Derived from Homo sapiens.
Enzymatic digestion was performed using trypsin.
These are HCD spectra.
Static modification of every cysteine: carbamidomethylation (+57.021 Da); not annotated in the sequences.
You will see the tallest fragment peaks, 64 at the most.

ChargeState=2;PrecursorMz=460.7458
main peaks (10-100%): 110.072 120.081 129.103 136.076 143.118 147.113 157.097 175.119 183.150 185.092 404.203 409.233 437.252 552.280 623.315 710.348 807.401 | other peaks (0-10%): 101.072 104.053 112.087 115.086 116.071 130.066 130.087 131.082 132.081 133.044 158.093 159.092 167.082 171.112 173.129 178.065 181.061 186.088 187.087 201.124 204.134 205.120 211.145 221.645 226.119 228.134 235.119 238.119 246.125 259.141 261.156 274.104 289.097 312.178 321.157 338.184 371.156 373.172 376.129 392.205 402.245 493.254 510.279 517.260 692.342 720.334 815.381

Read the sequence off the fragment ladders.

Precursor at m/z 460.7458 and 2+, hence neutral mass 919.477 Da.

From the C-terminus, the y series, with water plus one proton (19.018) as its origin:
y1 175.119: +156.101 = R
y2 338.184: +163.065 = Y
y3 437.252: +99.068 = V
y4 552.280: +115.028 = D
y5 623.315: +71.035 = A
y6 710.348: +87.033 = S
y7 807.401: +97.053 = P
Last y ion to whole peptide (MH+): 113.08 = L/I

Answer: the peptide is LPSADVYR, with calculated mass 919.476 Da. The steps do not tell L from I, so the letters chosen there are not shown by the ladders.

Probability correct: 99%
Labelled peaks: 175.12 y1 | 338.18 y2 | 437.25 y3 | 552.28 y4 | 623.32 y5 | 710.35 y6 | 807.40 y7 | 404.20 y7++ | 211.15 b2 | 158.09 y1-NH3 | 321.16 y2-NH3 | 692.34 y6-H2O | 183.15 a2 | 157.10 int. PS-CO | 167.08 int. PS-H2O | 185.09 int. PS | 274.10 int. SAD | 371.16 int. PSAD | 373.17 int. SADV | 112.09 imm(R-NH3) | 136.08 imm(Y)